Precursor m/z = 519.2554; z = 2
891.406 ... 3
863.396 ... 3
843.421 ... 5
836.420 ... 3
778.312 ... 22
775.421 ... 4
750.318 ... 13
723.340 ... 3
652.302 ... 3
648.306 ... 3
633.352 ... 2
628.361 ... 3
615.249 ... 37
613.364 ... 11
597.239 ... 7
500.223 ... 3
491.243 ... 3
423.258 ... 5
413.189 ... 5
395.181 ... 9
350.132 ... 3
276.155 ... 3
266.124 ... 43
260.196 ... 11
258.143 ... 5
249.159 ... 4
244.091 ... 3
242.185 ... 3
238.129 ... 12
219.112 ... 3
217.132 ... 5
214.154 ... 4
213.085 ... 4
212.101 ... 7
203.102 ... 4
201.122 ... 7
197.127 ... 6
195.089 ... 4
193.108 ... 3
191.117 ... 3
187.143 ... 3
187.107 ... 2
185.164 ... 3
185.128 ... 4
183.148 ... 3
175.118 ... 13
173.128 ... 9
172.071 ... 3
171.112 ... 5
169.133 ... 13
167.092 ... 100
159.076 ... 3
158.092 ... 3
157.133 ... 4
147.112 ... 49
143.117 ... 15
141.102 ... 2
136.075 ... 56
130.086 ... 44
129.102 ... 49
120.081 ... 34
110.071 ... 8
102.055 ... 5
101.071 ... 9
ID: H(cam)AFSDYLK, probability 60%; alternatively (cam)-HAFSDYLK, probability 30%
The fragments leave the site open.
Neutral mass: 1036.496 Da
Ion assignments, assuming the first: 110.07 immonium H; 120.08 immonium F; 129.10 y1-H2O; 130.09 y1-NH3; 136.08 immonium Y; 147.11 y1; 167.09 a1; 191.12 internal-AF-CO; 219.11 internal-AF; 238.13 a2; 242.19 y2-H2O; 260.20 y2; 266.12 b2; 350.13 internal-FSD; 395.18 b3-H2O; 413.19 b3; 423.26 y3; 500.22 b4; 597.24 b5-H2O; 615.25 b5; 750.32 a6; 778.31 b6; 843.42 y7

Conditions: The protein sample was treated with trypsin for digestion. MS instrument: Q Exactive HF | fragmentation: HCD.